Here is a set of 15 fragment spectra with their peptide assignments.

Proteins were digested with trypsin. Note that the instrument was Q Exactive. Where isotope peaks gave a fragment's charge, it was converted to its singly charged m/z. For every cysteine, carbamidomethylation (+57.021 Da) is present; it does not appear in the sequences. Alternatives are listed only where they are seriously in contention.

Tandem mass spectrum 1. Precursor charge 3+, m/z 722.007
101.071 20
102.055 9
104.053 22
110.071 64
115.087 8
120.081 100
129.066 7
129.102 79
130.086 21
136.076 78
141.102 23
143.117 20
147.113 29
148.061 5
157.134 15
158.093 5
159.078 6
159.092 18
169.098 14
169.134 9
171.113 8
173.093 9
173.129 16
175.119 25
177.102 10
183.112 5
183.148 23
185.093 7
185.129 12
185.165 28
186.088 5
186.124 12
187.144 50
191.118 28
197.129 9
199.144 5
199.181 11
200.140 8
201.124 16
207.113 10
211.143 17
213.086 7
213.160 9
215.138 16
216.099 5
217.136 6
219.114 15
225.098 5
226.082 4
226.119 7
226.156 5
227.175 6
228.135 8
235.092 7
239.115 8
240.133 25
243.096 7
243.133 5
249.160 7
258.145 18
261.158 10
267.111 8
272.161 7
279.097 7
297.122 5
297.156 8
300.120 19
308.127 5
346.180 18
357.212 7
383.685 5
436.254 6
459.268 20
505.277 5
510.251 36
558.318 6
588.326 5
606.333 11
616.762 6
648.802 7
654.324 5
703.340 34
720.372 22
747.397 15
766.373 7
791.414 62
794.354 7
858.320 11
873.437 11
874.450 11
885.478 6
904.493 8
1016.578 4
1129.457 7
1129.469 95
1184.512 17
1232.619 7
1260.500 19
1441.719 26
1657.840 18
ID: AFEHTAHYDGMIANFLGNR (99%)
Matched intensity: 39% | Cleavages seen: 10 of 18 | Order taken from the database: A1-F2, E3-H7, Y8-G10, G17-N18
Annotation:
imm E 102.055
imm M 104.053
imm H 110.071
imm F 120.081
imm Y 136.076
y1-NH3 158.093
y1 175.119
a2 191.118
b2 219.114
y3 346.180
y4 459.268
y5 606.333
y6-NH3 703.340
y6 720.372
y7 791.414
b7 794.354
y8 904.493
b10 1129.469
b11 1260.500

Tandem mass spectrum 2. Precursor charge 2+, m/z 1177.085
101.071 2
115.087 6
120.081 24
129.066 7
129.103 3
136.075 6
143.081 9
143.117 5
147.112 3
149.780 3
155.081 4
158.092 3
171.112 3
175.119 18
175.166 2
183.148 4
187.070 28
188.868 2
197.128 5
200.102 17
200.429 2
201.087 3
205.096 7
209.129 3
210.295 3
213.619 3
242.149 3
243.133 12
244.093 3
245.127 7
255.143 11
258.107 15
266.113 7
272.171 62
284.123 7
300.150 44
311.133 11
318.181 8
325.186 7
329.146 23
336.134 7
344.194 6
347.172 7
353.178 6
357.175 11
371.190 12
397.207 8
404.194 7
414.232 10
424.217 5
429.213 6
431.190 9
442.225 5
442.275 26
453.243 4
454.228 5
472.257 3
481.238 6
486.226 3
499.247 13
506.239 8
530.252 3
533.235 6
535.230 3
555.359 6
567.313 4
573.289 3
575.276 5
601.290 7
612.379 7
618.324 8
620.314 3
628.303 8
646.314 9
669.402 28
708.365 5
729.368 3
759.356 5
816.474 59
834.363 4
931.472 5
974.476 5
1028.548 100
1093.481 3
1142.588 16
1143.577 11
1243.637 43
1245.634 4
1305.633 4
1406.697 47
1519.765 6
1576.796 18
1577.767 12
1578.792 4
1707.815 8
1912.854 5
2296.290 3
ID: AAGELGFMGLYTNPDFGGLGLPR (99%)
Matched intensity: 70% | Cleavages seen: 18 of 22 | Order taken from the database: G9-L10, P14-D15, G20-L21
Annotation:
int AG-CO 101.071
a2 115.087
imm F 120.081
int AG 129.066
imm Y 136.075
b2 143.081
int LG-CO 143.117
y1-NH3 158.092
int LG 171.112
y1 175.119
int GE 187.070
b3 200.102
int GF 205.096
int EL 243.133
y2-NH3 255.143
int AGE 258.107
y2 272.171
b4-H2O 311.133
int LGF 318.181
b4 329.146
int GFM 336.134
int GELG 357.175
int AGEL 371.190
a5 414.232
b5-H2O 424.217
b5 442.225
y4 442.275
b6-H2O 481.238
b6 499.247
y5 555.359
y6 612.379
a7 618.324
b7-H2O 628.303
b7 646.314
y7 669.402
y8 816.474
y10 1028.548
y11 1142.588
y12 1243.637
y13 1406.697
y15 1576.796

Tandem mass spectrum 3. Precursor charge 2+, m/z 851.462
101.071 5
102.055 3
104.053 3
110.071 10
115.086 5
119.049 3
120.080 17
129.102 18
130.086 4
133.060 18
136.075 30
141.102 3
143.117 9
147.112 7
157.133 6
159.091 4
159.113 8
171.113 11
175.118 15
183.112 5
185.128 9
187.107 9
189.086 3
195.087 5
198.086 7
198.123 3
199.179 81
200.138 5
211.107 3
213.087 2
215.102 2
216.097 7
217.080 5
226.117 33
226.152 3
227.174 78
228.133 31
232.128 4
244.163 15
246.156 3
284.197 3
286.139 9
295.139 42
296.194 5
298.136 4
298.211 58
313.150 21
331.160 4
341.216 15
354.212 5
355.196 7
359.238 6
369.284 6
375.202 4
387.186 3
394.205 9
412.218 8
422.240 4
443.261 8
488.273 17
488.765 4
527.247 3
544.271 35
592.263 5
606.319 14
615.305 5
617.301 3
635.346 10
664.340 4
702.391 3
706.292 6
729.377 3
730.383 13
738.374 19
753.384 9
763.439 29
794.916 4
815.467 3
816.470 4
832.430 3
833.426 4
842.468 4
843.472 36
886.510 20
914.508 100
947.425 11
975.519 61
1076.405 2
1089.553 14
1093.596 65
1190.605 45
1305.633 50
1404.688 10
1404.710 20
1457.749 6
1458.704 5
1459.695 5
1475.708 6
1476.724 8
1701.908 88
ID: IIAVDTNPDKFELAR (99%)
Matched intensity: 47% | Cleavages seen: 12 of 14 | Order taken from the database: P8-D9, F11-E12
Annotation:
imm E 102.055
imm F 120.080
y1 175.118
a2 199.179
b2 227.174
y2 246.156
int IAV 284.197
int AVD 286.139
int TNP-H2O 295.139
b3 298.211
int TNP 313.150
y3 359.238
int AVDT 387.186
y5 635.346
y13-H2O^2 729.377
y13^2 738.374
y6 763.439
y14^2 794.916
y8 975.519
y9 1089.553
y10 1190.605
y11 1305.633
y12 1404.710
y13-NH3 1458.704
y13-NH3 isotope 1459.695
precursor 1701.908

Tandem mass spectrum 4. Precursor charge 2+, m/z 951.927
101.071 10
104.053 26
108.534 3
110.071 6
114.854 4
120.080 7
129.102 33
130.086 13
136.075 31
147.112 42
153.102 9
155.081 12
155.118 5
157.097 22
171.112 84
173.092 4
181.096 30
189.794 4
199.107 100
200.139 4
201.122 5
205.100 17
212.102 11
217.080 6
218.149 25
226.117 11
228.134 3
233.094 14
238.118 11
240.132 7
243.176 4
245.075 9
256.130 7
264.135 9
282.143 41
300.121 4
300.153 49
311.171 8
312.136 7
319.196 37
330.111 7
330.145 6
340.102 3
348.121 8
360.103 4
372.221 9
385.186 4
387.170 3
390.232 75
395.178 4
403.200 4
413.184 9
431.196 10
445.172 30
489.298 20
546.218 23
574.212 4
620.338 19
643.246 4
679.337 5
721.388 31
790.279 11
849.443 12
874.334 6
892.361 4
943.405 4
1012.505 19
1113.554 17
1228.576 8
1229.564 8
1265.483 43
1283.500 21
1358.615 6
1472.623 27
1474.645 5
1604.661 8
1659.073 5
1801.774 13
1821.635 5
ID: TPTMDEDTYQTMVATAK (99%)
Matched intensity: 81% | Cleavages seen: 16 of 16 | Order taken from the database: none
Annotation:
imm Q 101.071
imm M 104.053
y1-H2O 129.102
y1-NH3 130.086
imm Y 136.075
y1 147.112
int AT-H2O 155.081
a2 171.112
int AT 173.092
b2-H2O 181.096
b2 199.107
y2-H2O 200.139
y2-NH3 201.122
int TM-CO 205.100
int DT 217.080
y2 218.149
int TM 233.094
int DE 245.075
b3-H2O 282.143
b3 300.153
int PTM-H2O 312.136
y3 319.196
int TMD-H2O 330.111
int PTM 330.145
int TMD 348.121
int DED 360.103
y4-H2O 372.221
y4 390.232
a4 403.200
b4-H2O 413.184
b4 431.196
int PTMD 445.172
y5 489.298
b5 546.218
int PTMDE 574.212
y6 620.338
y7 721.388
b7 790.279
y8 849.443
precursor-NH3^2 943.405
y9 1012.505
y10 1113.554
y11 1228.576
b11-H2O 1265.483
b11 1283.500
y16 1801.774

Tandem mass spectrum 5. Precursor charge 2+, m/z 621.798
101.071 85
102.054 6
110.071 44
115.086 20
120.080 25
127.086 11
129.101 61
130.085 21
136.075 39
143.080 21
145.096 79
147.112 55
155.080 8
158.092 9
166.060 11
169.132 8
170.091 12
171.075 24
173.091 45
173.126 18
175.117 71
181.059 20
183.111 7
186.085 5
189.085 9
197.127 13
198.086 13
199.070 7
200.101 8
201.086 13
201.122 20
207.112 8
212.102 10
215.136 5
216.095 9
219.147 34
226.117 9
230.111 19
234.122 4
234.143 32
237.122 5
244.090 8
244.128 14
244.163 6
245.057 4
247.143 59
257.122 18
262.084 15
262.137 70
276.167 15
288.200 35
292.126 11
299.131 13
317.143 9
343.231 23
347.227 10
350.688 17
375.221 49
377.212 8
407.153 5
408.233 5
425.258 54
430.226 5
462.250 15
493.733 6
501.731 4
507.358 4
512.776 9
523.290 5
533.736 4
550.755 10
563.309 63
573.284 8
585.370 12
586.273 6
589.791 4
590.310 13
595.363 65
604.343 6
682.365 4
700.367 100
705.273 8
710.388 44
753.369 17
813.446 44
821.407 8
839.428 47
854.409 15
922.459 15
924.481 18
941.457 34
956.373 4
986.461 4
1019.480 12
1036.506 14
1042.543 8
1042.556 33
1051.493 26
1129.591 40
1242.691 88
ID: AANM(ox)EDGIHIR (99%)
Matched intensity: 23% | Cleavages seen: 9 of 10 | Order taken from the database: G7-I8
Annotation:
imm E 102.054
imm H 110.071
a2 115.086
b2 143.080
y1-NH3 158.092
y1 175.117
b3 257.122
y2 288.200
y3-NH3 408.233
y3 425.258
y8^2 493.733
y9^2 550.755
y10^2 586.273
precursor-CH4SO^2 589.791
y5 595.363
y6 710.388
y7 839.428
y8-CH4SO 922.459
y8 986.461
y9-CH4SO 1036.506

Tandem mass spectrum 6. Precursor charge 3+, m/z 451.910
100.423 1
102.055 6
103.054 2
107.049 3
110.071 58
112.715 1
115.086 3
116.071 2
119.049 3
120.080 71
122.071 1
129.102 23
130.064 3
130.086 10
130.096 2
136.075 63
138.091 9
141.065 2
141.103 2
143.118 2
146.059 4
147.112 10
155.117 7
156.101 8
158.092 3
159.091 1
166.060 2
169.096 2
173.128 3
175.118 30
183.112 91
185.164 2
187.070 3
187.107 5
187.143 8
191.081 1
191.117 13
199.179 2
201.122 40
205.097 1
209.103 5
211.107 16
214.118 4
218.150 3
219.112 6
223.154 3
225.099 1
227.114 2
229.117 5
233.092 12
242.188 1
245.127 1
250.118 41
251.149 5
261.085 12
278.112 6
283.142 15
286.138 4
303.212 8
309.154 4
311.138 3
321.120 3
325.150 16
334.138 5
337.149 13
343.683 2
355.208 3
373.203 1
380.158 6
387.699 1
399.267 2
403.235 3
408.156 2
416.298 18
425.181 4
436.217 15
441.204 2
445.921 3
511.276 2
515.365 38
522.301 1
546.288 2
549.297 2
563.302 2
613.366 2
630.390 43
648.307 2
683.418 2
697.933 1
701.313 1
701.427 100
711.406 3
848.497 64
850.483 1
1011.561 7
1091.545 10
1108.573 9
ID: EVNYFADVLKR (99%)
Matched intensity: 61% | Cleavages seen: 9 of 10 | Order taken from the database: E1-V2
Annotation:
a1 102.055
imm F 120.080
imm Y 136.075
y1-NH3 158.092
y1 175.118
int AD 187.070
int FA-CO 191.117
a2 201.122
b2-H2O 211.107
int VN 214.118
int FA 219.112
b2 229.117
int NY-CO 250.118
int NY 278.112
int YF-CO 283.142
int ADV 286.138
y2 303.212
int YF 311.138
b3-H2O 325.150
int FAD 334.138
y3-NH3 399.267
y3 416.298
int NYF 425.181
y4 515.365
y9^2 563.302
y5-NH3 613.366
y5 630.390
y6-H2O 683.418
y6 701.427
y7 848.497
y8 1011.561
y9-NH3 1108.573

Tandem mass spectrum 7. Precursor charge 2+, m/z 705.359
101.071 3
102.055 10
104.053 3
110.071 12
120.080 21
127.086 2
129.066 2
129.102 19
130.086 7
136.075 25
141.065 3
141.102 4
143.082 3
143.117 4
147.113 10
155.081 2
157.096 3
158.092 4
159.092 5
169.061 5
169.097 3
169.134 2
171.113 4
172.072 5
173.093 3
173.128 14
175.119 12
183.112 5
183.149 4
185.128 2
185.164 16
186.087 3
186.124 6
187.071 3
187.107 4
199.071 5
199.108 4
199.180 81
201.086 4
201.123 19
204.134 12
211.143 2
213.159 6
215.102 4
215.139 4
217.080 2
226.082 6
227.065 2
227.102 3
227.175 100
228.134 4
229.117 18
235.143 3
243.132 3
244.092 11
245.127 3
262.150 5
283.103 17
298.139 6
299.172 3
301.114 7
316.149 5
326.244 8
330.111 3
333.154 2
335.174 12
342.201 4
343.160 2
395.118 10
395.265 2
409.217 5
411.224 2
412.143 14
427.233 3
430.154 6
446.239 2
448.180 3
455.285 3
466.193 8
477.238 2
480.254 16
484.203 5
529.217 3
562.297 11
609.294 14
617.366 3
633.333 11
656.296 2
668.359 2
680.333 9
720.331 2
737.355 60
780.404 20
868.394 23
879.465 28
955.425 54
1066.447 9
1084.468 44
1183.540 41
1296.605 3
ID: ILVESMGAEAFSR (99%)
Matched intensity: 61% | Cleavages seen: 11 of 12 | Order taken from the database: none
Annotation:
int GA-CO 101.071
imm E 102.055
imm M 104.053
imm F 120.080
int GA 129.066
y1-NH3 158.092
int AE-CO 173.093
y1 175.119
int LV-CO 185.164
int ES-H2O 199.071
a2 199.180
int AE 201.086
int VE-CO 201.123
int LV 213.159
int ES 217.080
b2 227.175
int VE 229.117
y2-NH3 245.127
y2 262.150
int VES-H2O 298.139
int VES 316.149
b3 326.244
int LVE 342.201
y3 409.217
b4 455.285
y4 480.254
y5 609.294
y6 680.333
y7-NH3 720.331
y7 737.355
y8 868.394
y9 955.425
y10-H2O 1066.447
y10 1084.468
y11 1183.540

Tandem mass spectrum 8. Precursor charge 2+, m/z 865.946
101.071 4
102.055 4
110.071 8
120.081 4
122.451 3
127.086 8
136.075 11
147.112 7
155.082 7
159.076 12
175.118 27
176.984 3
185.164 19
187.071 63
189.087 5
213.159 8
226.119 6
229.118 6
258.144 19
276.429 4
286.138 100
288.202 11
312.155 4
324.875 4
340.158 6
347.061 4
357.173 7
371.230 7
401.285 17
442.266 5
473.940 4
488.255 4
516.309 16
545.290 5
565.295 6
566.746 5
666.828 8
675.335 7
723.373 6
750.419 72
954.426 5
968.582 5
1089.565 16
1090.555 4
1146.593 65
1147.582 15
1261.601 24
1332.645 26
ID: GEVIADGPQNPHDILR (99%)
Matched intensity: 84% | Cleavages seen: 11 of 15 | Order taken from the database: G1-E2, P8-N10, P11-H12
Annotation:
imm Q 101.071
imm E 102.055
imm H 110.071
int GP-CO 127.086
int GP 155.082
a2 159.076
y1 175.118
int VI-CO 185.164
b2 187.071
int VI 213.159
int EV 229.118
a3 258.144
b3 286.138
y2 288.202
int PQN 340.158
int IADG 357.173
y3 401.285
y8-NH3^2 488.255
y4 516.309
y9^2 545.290
y10-NH3^2 565.295
y12^2 666.828
y13^2 723.373
y6 750.419
y9 1089.565
y10 1146.593
y11 1261.601
y12 1332.645

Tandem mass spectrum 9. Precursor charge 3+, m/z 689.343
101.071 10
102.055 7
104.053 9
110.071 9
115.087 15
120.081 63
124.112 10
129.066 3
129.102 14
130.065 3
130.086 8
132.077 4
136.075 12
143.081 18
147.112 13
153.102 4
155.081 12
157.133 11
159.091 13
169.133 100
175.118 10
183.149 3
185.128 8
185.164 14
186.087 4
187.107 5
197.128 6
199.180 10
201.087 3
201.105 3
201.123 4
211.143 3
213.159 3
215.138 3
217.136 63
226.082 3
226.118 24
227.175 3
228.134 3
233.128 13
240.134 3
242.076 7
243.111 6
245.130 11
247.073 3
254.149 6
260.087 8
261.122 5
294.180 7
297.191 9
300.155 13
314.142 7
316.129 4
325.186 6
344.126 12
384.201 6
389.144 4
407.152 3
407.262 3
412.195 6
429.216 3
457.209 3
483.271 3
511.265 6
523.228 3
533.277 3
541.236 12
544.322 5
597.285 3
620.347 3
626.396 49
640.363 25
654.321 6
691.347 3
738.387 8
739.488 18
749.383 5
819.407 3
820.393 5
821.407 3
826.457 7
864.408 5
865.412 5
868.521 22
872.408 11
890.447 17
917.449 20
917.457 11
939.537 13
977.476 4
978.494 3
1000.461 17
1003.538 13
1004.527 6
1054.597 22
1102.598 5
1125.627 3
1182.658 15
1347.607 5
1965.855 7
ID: IMDGSFANQVLAQM(ox)HLFK (99%)
Matched intensity: 28% | Cleavages seen: 10 of 17 | Order taken from the database: I1-M2, D3-Q9
Annotation:
imm Q 101.071
imm M 104.053
imm H 110.071
imm F 120.081
y1-H2O 129.102
y1-NH3 130.086
y1 147.112
a2 217.136
int DGS-H2O 242.076
b2 245.130
int DGS 260.087
y2 294.180
int ANQ 314.142
int DGSF 407.152
y3 407.262
y4 544.322
y5 691.347
y6 819.407
y7 890.447
y8-CH4SO 939.537
y8 1003.538
y9 1102.598

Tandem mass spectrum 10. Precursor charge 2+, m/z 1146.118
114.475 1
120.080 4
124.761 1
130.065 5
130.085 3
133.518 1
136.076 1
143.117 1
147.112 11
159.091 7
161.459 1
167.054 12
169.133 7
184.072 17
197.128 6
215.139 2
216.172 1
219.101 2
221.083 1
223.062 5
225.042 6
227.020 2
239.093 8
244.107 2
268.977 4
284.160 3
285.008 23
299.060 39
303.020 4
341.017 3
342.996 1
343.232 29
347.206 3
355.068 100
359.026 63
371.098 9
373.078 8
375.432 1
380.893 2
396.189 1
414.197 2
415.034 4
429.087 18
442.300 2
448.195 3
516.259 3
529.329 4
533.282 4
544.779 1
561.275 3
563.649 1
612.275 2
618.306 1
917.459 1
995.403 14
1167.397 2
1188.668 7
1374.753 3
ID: WGFGLGADISVSGSTLTLSVPVK (90%)
Matched intensity: 18% | Cleavages seen: 10 of 22 | Order taken from the database: W1-G2, F3-G4, A7-I9, S10-V11, S12-L18, P21-V22
Annotation:
imm F 120.080
y1-NH3 130.085
y1 147.112
imm W 159.091
b2 244.107
y3 343.232
y4 442.300
b4 448.195
y5 529.329
a5 533.282
b5 561.275
b6 618.306
b9 917.459
y12 1188.668
y14 1374.753

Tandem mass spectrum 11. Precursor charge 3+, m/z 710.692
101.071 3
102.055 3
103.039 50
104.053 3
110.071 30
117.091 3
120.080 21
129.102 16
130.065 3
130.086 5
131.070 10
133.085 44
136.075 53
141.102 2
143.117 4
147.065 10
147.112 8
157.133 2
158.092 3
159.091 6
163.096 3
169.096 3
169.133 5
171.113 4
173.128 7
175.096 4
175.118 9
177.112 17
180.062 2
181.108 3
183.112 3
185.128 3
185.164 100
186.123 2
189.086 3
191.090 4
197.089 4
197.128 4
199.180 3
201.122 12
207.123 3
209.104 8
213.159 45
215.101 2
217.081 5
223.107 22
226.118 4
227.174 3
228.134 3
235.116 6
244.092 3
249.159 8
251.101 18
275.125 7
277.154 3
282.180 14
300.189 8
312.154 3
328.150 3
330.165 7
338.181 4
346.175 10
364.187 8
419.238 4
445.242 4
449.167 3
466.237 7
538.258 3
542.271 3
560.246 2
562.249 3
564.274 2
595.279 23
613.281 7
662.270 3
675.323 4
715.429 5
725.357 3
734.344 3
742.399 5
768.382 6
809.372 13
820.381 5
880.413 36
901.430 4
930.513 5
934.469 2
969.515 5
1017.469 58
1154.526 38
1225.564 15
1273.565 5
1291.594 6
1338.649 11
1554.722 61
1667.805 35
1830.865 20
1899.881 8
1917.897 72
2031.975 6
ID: VLSYISEIAHHAVDEQYR (99%)
Matched intensity: 71% | Cleavages seen: 15 of 17 | Order taken from the database: V1-L2, V13-D14
Annotation:
imm Q 101.071
imm E 102.055
imm H 110.071
imm Y 136.075
int AV-CO 143.117
int IA-CO 157.133
y1-NH3 158.092
int AV 171.113
int LS-CO 173.128
y1 175.118
int AH-CO 181.108
int LS-H2O 183.112
int IA 185.128
a2 185.164
int SE-CO 189.086
int LS 201.122
int AH 209.104
b2 213.159
int VD 215.101
int SE 217.081
int SY-CO 223.107
int YI-CO 249.159
int SY 251.101
int HH 275.125
int YI 277.154
b3-H2O 282.180
b3 300.189
int ISE-H2O 312.154
int ISE 330.165
y2 338.181
int LSY-H2O 346.175
int LSY 364.187
b4-H2O 445.242
y3 466.237
y4 595.279
y10^2 613.281
y12^2 734.344
y6 809.372
y7 880.413
y8 1017.469
y9 1154.526
y10 1225.564
y11 1338.649
y13 1554.722
y14 1667.805
y15 1830.865
y16-H2O 1899.881
y16 1917.897

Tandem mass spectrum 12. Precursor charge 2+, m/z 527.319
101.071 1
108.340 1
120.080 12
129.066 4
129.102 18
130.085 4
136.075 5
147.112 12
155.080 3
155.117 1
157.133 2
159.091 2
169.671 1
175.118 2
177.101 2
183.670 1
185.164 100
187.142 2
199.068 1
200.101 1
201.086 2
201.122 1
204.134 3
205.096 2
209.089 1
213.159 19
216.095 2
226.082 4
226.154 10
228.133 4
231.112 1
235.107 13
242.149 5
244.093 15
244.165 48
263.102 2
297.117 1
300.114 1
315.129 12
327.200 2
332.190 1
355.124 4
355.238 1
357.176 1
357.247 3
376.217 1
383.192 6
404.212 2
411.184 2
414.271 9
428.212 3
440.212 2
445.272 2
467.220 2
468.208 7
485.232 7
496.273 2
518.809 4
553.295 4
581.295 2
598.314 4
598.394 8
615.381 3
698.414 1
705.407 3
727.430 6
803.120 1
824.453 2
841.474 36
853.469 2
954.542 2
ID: VINEALGLPK (99%)
Matched intensity: 72% | Cleavages seen: 7 of 9 | Order taken from the database: V1-I2, A5-L6
Annotation:
y1-H2O 129.102
y1-NH3 130.085
y1 147.112
a2 185.164
int EA 201.086
b2 213.159
int NE-CO 216.095
int NE-H2O 226.082
y2-H2O 226.154
int IN 228.133
int ALG 242.149
int NE 244.093
y2 244.165
int NEA-H2O 297.117
int NEA 315.129
b3 327.200
int INE 357.176
y3 357.247
y4 414.271
int INEA 428.212
precursor-NH3^2 518.809
y6 598.394
y7 727.430
y8-NH3 824.453
y8 841.474

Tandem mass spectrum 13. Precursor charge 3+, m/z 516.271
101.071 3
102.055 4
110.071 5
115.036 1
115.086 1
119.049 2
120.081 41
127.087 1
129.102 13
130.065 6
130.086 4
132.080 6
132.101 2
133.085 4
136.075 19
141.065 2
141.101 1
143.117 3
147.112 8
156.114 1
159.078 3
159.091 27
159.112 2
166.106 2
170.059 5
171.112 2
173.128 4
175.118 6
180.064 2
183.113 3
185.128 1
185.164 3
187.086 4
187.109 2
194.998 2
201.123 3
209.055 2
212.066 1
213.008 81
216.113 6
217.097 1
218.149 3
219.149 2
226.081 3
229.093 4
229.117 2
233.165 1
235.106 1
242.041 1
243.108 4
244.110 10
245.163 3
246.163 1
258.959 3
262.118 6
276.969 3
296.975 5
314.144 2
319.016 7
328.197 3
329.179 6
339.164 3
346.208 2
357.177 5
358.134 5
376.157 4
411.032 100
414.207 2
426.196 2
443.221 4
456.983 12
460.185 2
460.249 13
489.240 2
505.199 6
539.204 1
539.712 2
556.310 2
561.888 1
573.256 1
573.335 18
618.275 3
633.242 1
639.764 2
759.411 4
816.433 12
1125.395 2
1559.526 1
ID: FNNELIGWLNQAK (99%)
Matched intensity: 37% | Cleavages seen: 10 of 12 | Order taken from the database: F1-N2
Annotation:
imm Q 101.071
imm E 102.055
imm F 120.081
y1-H2O 129.102
y1-NH3 130.086
y1 147.112
imm W 159.091
y2-NH3 201.123
y2 218.149
b2-H2O 244.110
b2 262.118
int NQA 314.144
y3-H2O 328.197
y3-NH3 329.179
int NEL-H2O 339.164
y3 346.208
int NEL 357.177
int NNE 358.134
b3 376.157
y4-NH3 443.221
y4 460.249
b4 505.199
y5-NH3 556.310
y5 573.335
y6 759.411
y7 816.433

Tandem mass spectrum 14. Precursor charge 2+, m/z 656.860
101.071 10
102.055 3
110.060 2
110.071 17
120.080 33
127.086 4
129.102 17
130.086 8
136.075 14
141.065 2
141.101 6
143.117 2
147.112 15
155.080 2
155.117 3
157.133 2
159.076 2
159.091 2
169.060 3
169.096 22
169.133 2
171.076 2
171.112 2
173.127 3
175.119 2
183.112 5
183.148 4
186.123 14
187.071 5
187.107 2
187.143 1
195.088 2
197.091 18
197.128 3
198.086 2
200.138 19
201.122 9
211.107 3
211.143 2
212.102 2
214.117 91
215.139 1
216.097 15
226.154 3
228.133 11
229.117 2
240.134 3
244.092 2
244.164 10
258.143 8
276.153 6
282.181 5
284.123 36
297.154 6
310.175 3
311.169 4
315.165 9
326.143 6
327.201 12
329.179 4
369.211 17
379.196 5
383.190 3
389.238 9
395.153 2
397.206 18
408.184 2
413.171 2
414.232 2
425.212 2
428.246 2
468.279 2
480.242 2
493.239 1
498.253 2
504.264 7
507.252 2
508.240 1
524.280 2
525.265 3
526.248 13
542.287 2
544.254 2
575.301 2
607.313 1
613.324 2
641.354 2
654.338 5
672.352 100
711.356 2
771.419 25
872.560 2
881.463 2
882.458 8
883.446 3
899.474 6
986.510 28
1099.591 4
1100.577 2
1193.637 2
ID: VNLSQVPADIEK (99%)
Matched intensity: 76% | Cleavages seen: 11 of 11 | Order taken from the database: none
Annotation:
imm Q 101.071
imm E 102.055
y1-H2O 129.102
y1-NH3 130.086
int PA-CO 141.101
y1 147.112
int AD-CO 159.076
int PA 169.096
int VP-CO 169.133
int LS-CO 173.127
int LS-H2O 183.112
a2 186.123
int AD 187.071
b2-NH3 197.091
int VP 197.128
int SQ-H2O 198.086
int NL-CO 200.138
int LS 201.122
b2 214.117
int SQ 216.097
int NL 228.133
int DI 229.117
y2-H2O 258.143
y2 276.153
int PAD 284.123
int NLS-H2O 297.154
b3-NH3 310.175
int LSQ-H2O 311.169
int NLS 315.165
b3 327.201
int LSQ 329.179
int VPAD 383.190
y3 389.238
b4-NH3 397.206
b4 414.232
int LSQV 428.246
y4 504.264
b5-H2O 524.280
b5-NH3 525.265
int PADIE 526.248
b5 542.287
y5 575.301
y11^2 607.313
b6 641.354
y6-H2O 654.338
y6 672.352
y7 771.419
y8-H2O 881.463
y8-NH3 882.458
y8 899.474
y9 986.510
y10 1099.591

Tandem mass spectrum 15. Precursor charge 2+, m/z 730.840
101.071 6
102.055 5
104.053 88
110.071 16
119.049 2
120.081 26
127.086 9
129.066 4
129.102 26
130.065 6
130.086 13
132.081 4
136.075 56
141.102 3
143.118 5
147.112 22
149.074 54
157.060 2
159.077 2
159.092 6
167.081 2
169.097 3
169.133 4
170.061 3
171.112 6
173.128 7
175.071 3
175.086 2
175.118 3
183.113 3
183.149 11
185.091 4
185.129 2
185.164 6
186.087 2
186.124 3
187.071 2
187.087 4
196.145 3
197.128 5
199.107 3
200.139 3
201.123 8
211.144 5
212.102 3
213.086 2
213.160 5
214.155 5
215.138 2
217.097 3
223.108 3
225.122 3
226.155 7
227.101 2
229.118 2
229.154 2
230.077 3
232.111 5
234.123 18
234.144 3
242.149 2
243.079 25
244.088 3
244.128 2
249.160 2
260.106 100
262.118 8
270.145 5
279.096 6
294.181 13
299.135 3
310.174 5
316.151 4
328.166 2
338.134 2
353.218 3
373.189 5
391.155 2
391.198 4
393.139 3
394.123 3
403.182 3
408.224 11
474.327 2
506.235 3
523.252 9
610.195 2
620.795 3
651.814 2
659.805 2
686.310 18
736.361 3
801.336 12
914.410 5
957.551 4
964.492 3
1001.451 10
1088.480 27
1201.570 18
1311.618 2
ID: MQISSLDYDNFK (99%)
Matched intensity: 67% | Cleavages seen: 10 of 11 | Order taken from the database: M1-Q2
Annotation:
imm Q 101.071
imm M 104.053
imm F 120.081
y1-H2O 129.102
y1-NH3 130.086
imm Y 136.075
y1 147.112
int SS-H2O 157.060
int IS-CO 173.128
int SS 175.071
int IS-H2O 183.113
int IS 201.123
int QI-CO 214.155
int LD 229.118
int DN 230.077
a2 232.111
int NF-CO 234.123
int QI 242.149
b2-NH3 243.079
b2 260.106
int NF 262.118
int DY 279.096
y2 294.181
int SLD 316.151
b3 373.189
y3-NH3 391.198
int YDN 393.139
int DYD 394.123
int SSLD 403.182
y3 408.224
y4 523.252
y5 686.310
y6 801.336
y7 914.410
y8 1001.451
y9 1088.480
y10 1201.570
y11-H2O 1311.618